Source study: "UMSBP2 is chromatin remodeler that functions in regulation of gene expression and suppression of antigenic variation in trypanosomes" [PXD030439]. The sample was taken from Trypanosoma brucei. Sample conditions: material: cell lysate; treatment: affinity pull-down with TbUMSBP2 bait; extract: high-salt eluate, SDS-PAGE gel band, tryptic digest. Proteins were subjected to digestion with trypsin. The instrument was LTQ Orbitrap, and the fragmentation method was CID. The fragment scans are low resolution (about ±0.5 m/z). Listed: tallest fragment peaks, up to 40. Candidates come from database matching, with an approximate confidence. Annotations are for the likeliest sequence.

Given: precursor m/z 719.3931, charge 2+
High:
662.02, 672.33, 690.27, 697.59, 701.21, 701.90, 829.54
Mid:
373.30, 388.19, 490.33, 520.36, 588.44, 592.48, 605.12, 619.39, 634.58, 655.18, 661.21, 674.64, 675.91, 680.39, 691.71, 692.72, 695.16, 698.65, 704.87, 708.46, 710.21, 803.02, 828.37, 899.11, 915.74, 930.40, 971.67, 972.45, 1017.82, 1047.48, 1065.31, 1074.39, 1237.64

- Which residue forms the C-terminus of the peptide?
  Arginine, symbol R.

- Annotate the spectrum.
  373.30 -> y3 +PTR, 520.36 -> y4 +F, 829.54 -> y7 +VPI, 1237.64 -> y11, 619.39 -> y11++, 675.91 -> y12++ +L, 708.46 -> b7, 490.33 -> b5-H2O, 680.39 -> a7

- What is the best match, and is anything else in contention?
  SLYGSTVPIFPTR
Assignment confidence: 0.99

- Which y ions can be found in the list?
  y3, y4, y7, y11 and y12.

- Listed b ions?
  b7.

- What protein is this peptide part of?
  RNA-binding protein, putative (Tb10.70.3950, Q38BP9), residues 578 to 590.